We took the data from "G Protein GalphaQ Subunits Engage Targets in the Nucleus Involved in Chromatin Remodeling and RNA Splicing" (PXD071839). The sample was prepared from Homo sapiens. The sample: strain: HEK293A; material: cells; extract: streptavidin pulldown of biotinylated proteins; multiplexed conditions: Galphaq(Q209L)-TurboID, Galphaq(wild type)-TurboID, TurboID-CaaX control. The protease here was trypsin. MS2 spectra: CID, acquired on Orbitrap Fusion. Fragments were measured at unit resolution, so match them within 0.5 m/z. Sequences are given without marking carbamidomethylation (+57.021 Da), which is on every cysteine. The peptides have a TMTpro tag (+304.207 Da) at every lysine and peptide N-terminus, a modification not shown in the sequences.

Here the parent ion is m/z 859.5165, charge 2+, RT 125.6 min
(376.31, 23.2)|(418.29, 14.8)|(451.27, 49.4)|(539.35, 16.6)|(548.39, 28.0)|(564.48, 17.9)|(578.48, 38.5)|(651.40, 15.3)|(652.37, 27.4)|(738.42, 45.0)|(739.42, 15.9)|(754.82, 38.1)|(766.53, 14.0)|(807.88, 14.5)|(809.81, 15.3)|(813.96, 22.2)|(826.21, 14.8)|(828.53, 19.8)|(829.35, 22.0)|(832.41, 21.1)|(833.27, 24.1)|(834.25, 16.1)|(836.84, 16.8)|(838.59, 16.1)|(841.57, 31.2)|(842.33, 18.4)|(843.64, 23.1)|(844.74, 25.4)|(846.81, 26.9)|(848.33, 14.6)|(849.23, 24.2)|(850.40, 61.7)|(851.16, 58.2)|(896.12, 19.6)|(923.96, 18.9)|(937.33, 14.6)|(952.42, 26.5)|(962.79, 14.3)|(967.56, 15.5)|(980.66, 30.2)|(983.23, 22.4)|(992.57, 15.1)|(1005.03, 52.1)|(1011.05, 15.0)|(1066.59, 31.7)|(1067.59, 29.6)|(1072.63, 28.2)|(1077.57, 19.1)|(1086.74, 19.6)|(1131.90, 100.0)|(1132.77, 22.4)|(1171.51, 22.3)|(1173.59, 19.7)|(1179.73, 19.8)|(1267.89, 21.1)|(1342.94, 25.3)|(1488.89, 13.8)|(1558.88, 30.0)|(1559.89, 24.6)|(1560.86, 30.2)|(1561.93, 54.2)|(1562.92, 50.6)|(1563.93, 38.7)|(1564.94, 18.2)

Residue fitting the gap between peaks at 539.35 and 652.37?
That is a gap of 113.02, so it matches leucine or isoleucine (L/I) (residue mass 113.08).

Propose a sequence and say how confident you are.
AYINTISSLK - confident, 99%

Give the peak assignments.
b1+ at 376.31; y1+ at 451.27; b2+ at 539.35; y2+ at 564.48; y3+ at 651.40; b3+ at 652.37; y4+ at 738.42; y4+ iso1 at 739.42; b4+ at 766.53; precursor-H2O++ at 850.40; y6+ at 952.42; b6+ at 980.66; y7+ at 1066.59; y8+ at 1179.73

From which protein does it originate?
A-kinase anchor protein 9 (AKAP9, Q99996), residues 2986 to 2995.

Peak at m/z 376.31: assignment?
That peak, m/z 376.31, is b1+: the first residue (A), charge 1+.

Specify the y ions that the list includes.
y1, y2, y3, y4, y6, y7 and y8.